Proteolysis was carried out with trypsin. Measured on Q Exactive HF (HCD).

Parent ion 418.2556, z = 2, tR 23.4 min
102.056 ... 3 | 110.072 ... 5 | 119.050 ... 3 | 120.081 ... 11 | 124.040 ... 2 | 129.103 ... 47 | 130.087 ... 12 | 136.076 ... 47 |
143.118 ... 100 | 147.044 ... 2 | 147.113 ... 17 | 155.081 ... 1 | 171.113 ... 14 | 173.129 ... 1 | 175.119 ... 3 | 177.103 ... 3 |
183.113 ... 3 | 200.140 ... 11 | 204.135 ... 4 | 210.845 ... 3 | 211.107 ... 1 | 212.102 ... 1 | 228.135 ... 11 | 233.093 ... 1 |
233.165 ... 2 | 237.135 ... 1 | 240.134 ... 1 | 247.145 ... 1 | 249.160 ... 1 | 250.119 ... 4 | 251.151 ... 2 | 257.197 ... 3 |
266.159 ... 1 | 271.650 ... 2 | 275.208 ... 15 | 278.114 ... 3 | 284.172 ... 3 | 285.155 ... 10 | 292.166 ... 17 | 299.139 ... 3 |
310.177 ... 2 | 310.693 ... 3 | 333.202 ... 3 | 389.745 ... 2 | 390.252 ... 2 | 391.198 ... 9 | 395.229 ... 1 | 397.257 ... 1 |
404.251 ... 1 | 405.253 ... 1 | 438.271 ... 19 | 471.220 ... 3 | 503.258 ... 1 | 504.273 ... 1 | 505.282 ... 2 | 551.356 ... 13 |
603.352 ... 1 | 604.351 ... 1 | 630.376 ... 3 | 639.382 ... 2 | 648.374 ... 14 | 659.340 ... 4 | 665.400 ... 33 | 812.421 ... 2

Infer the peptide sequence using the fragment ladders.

The precursor sits at m/z 418.2556 with charge 2+, so the neutral mass is 834.497 Da.

y series from the C-terminal end, starting value H2O + H+ (19.018):
y1 147.113: +128.095 = K
y2 275.208: +128.095 = K
y3 438.271: +163.063 = Y
y4 551.356: +113.085 = L/I
y5 665.400: +114.044 = N
Going from the last y ion to the whole peptide (MH+): 170.10 = a gap that could be A + V, or G + L/I

In the b series, reading runs from the N-terminus and begins at a proton (1.007):
b2 171.113: +170.106 = a gap that could be A + V, or G + L/I
b3 285.155: +114.042 = N

Sequence with mass gaps: [gap 170.106]NLYKK. L is written for L/I.

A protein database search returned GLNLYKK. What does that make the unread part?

170.106 = GL (calculated 170.106)
Peptide mass: 834.496 Da (calculated).

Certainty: 99%
Annotation:
| m/z | ion |
|---|---|
| 129.103 | y1-H2O |
| 130.087 | y1-NH3 |
| 136.076 | imm Y |
| 143.118 | a2 |
| 147.113 | y1 |
| 171.113 | b2 |
| 200.140 | internal LN-CO |
| 228.135 | internal LN |
| 257.197 | y2-H2O |
| 275.208 | y2 |
| 285.155 | b3 |
| 292.166 | internal YK |
| 333.202 | y5^2 |
| 389.745 | y6^2 |
| 391.198 | internal NLY |
| 405.253 | internal LYK |
| 438.271 | y3 |
| 551.356 | y4 |
| 648.374 | y5-NH3 |
| 665.400 | y5 |